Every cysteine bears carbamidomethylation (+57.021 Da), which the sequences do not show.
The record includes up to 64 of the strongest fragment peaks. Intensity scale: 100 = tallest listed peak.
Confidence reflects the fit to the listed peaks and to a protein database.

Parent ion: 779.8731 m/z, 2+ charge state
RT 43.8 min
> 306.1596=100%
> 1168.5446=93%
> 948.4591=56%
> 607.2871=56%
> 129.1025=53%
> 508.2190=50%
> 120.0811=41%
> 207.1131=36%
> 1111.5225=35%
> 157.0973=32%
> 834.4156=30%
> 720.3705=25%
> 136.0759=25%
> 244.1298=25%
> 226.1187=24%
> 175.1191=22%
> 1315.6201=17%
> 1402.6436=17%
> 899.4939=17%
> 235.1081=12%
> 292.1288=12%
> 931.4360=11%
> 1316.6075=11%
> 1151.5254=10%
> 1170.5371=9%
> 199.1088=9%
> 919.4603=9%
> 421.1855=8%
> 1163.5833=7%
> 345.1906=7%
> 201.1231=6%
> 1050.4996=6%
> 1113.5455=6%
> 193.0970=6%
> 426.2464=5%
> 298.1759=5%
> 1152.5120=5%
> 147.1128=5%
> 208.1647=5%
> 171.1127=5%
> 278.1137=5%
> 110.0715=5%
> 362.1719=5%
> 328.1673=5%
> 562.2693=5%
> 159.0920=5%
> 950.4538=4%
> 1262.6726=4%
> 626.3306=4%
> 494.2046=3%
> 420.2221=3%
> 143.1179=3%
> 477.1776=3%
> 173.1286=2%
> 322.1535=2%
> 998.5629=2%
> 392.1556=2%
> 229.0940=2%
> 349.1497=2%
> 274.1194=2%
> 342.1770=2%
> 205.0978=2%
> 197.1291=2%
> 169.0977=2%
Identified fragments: 175.1191 y1+ +R, 306.1596 y2+ +M, 421.1855 y3+ +D, 508.2190 y4+ +S, 607.2871 y5+ +V, 720.3705 y6+ +L, 834.4156 y7+ +N, 948.4591 y8+ +N, 1111.5225 y9+ +Y, 1168.5446 y10+ +G, 1315.6201 y11+ +F, 1402.6436 y12+ +S, 157.0973 b2+ +GV, 244.1298 b3+ +S, 931.4360 y8-NH3+, 1151.5254 y10-NH3+, 226.1187 b3-H2O+, 129.1025 a2+, 205.0978 internal FG, 207.1131 internal SF-CO, 229.0940 internal NN, 235.1081 internal SF, 274.1194 internal SFG-H2O, 278.1137 internal YN, 292.1288 internal SFG, 342.1770 internal NNL, 392.1556 internal YNN, 120.0811 immonium F, 136.0759 immonium Y
Top hit: GVSFGYNNLVSDMR, very strong, 99%
Monoisotopic mass: 1557.7246 Da; Backbone bonds with an ion: 12 of 13; Measured neutral mass: 1557.732 Da; Residues the ladder does not order: G1-V2
Probably mixed in: TPVVLMGYANPIER (2+, m/z 780.42): 199.1088 b2+, 298.1759 b3+, 919.4603 y8+, 1050.4996 y9+, 1163.5833 y10+

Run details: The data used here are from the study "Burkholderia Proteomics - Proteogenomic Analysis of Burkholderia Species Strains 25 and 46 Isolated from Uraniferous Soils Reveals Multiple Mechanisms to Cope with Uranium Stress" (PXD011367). The sample is from Burkholderia sp. H5.7(2011). Sample details: strain: SRS-46; genome: SAMN08567954; material: cells; treatment: untreated (no uranium); dose: 0 µM uranium; time: 1 day; medium: 4 M medium with 0.04% yeast extract. Proteolysis was carried out with trypsin. Data acquired on Q Exactive.